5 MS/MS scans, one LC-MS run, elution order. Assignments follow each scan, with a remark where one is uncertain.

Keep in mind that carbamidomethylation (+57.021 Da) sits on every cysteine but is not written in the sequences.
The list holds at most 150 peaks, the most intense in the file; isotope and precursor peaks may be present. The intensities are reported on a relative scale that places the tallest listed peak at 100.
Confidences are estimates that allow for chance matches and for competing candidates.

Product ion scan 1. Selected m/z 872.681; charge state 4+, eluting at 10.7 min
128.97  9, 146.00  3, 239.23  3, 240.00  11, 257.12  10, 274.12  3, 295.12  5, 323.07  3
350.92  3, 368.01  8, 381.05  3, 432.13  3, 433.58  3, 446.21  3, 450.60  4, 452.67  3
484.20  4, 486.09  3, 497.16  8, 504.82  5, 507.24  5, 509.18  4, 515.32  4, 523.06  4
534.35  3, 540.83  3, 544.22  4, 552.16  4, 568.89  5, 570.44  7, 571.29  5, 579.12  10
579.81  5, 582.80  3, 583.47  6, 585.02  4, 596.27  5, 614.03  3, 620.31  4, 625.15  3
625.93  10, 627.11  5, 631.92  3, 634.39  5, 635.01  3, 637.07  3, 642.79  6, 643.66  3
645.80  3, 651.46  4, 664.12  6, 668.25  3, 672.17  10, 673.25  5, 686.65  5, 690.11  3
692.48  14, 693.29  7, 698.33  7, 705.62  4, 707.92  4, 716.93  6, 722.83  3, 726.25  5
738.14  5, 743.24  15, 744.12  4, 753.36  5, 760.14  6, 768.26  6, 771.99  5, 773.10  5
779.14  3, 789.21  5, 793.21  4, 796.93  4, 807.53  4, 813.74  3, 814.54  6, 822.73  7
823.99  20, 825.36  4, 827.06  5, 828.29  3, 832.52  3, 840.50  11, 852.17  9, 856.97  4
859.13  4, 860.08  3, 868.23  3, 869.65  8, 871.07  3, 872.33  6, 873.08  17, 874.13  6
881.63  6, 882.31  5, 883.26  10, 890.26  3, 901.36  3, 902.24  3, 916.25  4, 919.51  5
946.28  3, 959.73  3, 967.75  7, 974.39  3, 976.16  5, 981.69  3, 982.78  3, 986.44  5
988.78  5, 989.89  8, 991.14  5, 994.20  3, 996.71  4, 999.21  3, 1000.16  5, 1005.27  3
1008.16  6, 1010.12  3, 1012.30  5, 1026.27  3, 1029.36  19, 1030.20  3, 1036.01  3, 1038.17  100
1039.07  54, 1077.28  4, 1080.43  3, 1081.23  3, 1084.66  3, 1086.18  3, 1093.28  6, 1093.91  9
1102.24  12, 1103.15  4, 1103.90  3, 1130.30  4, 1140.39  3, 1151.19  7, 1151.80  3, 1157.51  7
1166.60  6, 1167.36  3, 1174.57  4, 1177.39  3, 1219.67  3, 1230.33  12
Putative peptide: N(+0.98)GDKQQAGTQQQQPSQVQQQQAAQQQQPKPR
Confidence: probable, 85%
Runners-up: NGDKQ(+0.98)QAGTQQQQPSQVQQQQAAQQQQPKPR, outside chance, 5%
Modifications: deamidation on N1; Chemical formula: C141H231N51O53; Monoisotopic mass: 3486.6948 Da; Backbone bonds with an ion: 12 of 30
Labelled peaks under the best match: 497.16 y4, 544.22 b5, 579.12 b11++, 672.17 b6, 673.25 b6 iso1, 692.48 y18+++, 743.24 b7, 744.12 b7 iso1, 753.36 y6, 883.26 b9-H2O, 901.36 b9, 989.89 y17++, 1029.36 b10, 1030.20 b10 iso1, 1038.17 y18++, 1080.43 y9, 1081.23 y9 iso1, 1102.24 y19++, 1230.33 y21++

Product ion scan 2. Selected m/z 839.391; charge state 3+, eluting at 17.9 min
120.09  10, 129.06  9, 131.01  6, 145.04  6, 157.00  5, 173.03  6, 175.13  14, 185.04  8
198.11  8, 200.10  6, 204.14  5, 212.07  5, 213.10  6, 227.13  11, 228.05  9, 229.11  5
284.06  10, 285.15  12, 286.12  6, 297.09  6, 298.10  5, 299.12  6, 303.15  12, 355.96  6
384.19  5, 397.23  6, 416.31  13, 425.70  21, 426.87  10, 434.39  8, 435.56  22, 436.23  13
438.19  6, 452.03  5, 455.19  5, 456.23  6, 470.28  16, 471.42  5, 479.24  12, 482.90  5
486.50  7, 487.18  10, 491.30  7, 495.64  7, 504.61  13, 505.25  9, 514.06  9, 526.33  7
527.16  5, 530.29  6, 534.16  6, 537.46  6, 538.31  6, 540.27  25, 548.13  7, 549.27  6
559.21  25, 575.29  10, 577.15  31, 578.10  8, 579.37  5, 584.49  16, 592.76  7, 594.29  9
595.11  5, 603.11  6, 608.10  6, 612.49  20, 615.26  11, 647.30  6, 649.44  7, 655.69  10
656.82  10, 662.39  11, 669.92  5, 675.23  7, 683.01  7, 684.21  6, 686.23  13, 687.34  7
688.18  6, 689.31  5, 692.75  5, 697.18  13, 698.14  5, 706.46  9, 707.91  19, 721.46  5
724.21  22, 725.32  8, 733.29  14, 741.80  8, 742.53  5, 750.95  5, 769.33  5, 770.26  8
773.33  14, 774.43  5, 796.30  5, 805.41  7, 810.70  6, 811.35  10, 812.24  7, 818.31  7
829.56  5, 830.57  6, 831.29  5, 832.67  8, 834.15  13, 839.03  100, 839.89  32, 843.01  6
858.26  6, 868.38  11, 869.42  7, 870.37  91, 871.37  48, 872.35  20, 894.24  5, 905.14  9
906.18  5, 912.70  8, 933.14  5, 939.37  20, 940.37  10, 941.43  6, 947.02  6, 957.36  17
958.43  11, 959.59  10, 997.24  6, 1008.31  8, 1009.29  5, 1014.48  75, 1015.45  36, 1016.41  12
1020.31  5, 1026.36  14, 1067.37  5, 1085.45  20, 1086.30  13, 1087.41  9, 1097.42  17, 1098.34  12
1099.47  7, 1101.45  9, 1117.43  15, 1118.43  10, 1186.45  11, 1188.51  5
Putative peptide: LTSLAEDQNEPEAPDATANNTSAR at M+1
Confidence: secure, 99%
Modifications: none; Chemical formula: C101H163N31O44; Monoisotopic mass: 2514.1470 Da; Backbone bonds with an ion: 10 of 23
Labelled peaks: 175.13 y1, 284.06 b3-H2O, 397.23 b4-H2O, 434.39 y4, 530.29 y5-H2O, 548.13 y5, 615.26 b6, 662.39 y6, 707.91 y14++, 733.29 y7, 829.56 y16++, 1101.45 b10, 1117.43 y11, 1118.43 y11 iso1, 1188.51 y12

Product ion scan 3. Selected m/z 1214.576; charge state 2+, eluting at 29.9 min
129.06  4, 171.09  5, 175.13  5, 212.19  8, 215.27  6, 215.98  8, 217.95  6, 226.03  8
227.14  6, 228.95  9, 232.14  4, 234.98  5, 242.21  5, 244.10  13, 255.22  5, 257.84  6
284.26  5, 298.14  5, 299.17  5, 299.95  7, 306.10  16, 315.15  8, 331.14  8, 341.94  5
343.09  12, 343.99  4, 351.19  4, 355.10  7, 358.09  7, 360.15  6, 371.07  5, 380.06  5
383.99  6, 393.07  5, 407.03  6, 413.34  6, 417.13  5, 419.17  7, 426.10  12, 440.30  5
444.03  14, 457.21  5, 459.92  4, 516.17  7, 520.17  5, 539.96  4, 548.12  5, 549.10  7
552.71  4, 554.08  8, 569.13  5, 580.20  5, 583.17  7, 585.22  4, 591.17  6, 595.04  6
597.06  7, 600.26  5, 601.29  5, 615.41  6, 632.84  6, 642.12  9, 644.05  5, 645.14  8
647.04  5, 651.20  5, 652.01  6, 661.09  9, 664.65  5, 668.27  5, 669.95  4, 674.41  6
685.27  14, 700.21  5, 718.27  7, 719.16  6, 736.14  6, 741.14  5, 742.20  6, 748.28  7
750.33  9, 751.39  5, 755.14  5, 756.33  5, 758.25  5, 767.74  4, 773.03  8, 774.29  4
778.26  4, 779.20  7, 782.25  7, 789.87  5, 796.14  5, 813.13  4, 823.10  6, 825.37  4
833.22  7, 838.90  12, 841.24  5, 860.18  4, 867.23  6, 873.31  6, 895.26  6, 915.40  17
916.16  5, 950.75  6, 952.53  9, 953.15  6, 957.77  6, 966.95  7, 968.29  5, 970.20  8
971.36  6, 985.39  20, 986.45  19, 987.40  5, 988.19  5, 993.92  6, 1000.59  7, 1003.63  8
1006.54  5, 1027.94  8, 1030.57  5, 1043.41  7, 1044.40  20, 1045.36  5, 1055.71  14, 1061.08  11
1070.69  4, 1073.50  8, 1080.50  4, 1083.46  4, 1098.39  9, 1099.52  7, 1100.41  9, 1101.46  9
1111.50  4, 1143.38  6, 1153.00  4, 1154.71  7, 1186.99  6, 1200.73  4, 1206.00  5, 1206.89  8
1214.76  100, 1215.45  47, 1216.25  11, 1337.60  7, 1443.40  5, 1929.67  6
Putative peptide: no reliable match

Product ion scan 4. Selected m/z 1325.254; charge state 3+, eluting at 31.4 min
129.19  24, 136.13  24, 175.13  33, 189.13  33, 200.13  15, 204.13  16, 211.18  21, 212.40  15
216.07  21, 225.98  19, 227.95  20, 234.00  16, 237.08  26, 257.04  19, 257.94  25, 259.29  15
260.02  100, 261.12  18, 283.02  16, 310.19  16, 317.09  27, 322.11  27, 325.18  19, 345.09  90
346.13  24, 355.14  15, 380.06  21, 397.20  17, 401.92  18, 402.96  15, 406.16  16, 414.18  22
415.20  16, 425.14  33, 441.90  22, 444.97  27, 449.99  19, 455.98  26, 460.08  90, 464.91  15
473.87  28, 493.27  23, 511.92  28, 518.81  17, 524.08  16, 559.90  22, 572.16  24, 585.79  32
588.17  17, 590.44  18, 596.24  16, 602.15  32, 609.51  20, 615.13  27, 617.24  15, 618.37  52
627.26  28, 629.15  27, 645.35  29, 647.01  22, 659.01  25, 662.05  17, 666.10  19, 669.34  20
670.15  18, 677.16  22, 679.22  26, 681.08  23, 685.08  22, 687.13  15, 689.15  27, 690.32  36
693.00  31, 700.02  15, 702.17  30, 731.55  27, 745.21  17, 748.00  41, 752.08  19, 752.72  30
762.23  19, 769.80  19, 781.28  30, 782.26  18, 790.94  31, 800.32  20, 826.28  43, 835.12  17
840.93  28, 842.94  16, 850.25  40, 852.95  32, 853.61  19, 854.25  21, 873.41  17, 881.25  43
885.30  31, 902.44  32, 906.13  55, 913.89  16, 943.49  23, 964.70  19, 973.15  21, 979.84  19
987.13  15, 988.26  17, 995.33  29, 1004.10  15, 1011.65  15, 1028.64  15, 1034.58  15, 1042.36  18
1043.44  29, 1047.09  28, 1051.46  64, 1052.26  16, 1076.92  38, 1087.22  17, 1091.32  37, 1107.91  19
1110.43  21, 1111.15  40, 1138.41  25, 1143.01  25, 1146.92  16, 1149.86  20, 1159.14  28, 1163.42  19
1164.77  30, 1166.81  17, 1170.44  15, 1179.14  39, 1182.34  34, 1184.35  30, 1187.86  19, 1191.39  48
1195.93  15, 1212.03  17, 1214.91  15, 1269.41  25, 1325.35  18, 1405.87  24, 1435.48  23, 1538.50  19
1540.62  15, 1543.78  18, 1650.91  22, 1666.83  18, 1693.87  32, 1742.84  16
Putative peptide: MGAISQTNVNFVGSHCGCSIGEDGPSQMGLEDIAMFR at M+1
Confidence: probable, 90%
Modifications: only the fixed ones; Chemical formula: C164H258N48O57S5; Monoisotopic mass: 3971.7369 Da; Backbone bonds with an ion: 16 of 36
Labelled peaks: 175.13 y1, 189.13 b2, 260.02 b3, 322.11 y2, 355.14 b4-H2O, 460.08 b5, 524.08 y4, 588.17 b6, 689.15 b7, 748.00 y13++, 881.25 y7, 885.30 y24+++ or b9-NH3, 902.44 b9, 1051.46 y9, 1163.42 b11, 1182.34 y10, 1405.87 y26++, 1543.78 b15, 1666.83 y15

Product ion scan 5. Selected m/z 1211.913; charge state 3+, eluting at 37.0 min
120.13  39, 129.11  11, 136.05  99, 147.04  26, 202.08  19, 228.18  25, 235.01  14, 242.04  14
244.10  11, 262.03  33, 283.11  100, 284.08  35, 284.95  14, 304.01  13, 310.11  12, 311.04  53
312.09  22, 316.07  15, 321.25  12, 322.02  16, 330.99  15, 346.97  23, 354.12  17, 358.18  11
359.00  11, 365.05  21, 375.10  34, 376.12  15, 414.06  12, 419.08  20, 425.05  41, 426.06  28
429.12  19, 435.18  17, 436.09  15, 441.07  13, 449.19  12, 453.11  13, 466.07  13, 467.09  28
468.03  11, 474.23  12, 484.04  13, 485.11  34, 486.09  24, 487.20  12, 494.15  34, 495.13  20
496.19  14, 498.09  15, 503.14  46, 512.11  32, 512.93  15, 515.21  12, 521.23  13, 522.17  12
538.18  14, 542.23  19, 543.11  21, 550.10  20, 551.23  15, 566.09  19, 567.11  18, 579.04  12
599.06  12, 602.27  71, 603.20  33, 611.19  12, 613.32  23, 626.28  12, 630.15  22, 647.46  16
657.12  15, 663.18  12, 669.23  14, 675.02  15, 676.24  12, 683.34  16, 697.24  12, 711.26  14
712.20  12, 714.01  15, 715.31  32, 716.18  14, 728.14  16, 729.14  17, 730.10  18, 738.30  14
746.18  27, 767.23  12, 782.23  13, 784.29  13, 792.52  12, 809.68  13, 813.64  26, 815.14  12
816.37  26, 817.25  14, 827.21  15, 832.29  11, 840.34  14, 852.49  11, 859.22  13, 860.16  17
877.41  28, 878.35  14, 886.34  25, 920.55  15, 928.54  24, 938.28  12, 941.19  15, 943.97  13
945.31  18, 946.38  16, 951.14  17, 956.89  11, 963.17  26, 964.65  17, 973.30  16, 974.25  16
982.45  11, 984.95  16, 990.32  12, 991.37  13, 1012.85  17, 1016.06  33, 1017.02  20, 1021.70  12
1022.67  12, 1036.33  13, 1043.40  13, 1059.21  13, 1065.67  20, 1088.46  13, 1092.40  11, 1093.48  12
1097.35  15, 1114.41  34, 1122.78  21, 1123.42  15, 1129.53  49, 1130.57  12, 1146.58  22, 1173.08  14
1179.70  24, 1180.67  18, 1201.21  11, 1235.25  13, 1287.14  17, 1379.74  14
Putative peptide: YFNSYAMLASQLN(+0.98)VMQHNGELEEFTIVQLDK
Confidence: uncertain, 60%
Runners-up: YFNSYAMLASQLNVMQHN(+0.98)GELEEFTIVQLDK, outside chance, 25%; YFNSYAMLASQLNVMQ(+0.98)HNGELEEFTIVQLDK, outside chance, 5%; YFNSYAMLASQ(+0.98)LNVMQHNGELEEFTIVQLDK, outside chance, 5%
Labelled peaks under the best match: 120.13 Imm-F, 136.05 Imm-Y, 147.04 y1, 262.03 y2, 283.11 a2, 311.04 b2, 375.10 y3, 425.05 b3, 494.15 b4-H2O, 503.14 y4, 512.11 b4, 602.27 y5, 603.20 y5 iso1, 657.12 b5-H2O, 715.31 y6, 716.18 y6 iso1, 729.14 b6-NH3, 746.18 b6, 816.37 y7, 817.25 y7 iso1, 886.34 y15++, 973.30 b8-NH3, 990.32 b8, 1016.06 y17++, 1043.40 b9-H2O, 1065.67 y18++, 1092.40 y9, 1179.70 y20++, 1287.14 y22++

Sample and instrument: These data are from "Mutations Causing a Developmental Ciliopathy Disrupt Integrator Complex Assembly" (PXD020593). Organisms in this study: Drosophila melanogaster and Homo sapiens. Sample details: strain: S2. Digest: trypsin. Instrument of acquisition: Orbitrap Fusion. Low-resolution MS/MS; allow 0.5 m/z on fragment masses.